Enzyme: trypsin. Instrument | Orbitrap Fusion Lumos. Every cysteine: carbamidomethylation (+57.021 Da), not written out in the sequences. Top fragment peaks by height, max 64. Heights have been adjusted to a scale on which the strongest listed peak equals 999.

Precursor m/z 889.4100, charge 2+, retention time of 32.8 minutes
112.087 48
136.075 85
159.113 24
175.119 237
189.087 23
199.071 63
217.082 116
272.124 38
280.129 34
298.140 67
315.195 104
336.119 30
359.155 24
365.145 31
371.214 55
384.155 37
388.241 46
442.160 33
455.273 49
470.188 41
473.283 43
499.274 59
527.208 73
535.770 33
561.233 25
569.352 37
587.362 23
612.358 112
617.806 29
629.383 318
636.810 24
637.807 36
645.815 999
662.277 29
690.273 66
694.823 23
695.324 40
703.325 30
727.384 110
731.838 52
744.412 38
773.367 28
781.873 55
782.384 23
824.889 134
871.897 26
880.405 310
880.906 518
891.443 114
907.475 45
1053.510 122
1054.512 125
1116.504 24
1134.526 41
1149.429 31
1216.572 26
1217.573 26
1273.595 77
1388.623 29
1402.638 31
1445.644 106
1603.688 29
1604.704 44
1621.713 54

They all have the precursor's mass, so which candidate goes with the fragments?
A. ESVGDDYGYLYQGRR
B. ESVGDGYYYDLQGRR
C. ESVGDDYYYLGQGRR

Best fit: B
Ion matches (b and y): 8 for A, 13 for B and 8 for C.

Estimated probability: 0.99
Peak identities:
- 112.09: imm R-NH3
- 136.08: imm Y
- 175.12: y1
- 189.09: a2
- 199.07: b2-H2O
- 217.08: b2
- 272.12: internal VGD
- 298.14: b3-H2O
- 336.12: internal DGY
- 359.16: internal SVGD
- 371.21: y3-NH3
- 384.16: internal GYY
- 388.24: y3
- 442.16: internal YYD
- 455.27: internal LQGR
- 470.19: b5-H2O
- 499.27: y4-NH3
- 527.21: b6-H2O
- 535.77: y8++
- 612.36: y5-NH3
- 629.38: y5
- 636.81: y10-H2O++
- 645.82: y10++
- 690.27: b7-H2O
- 703.33: y11++
- 727.38: y6-NH3
- 731.84: y12++
- 744.41: y6
- 824.89: y14++
- 880.41: parent-H2O++
- 880.91: parent-H2O++ 13C
- 907.48: y7
- 1053.51: y8-NH3
- 1054.51: y8-NH3 13C
- 1149.43: b10
- 1216.57: y9-NH3
- 1217.57: y9-NH3 13C
- 1273.60: y10-NH3
- 1388.62: y11-NH3
- 1445.64: y12-NH3
- 1603.69: b14
- 1604.70: b14 13C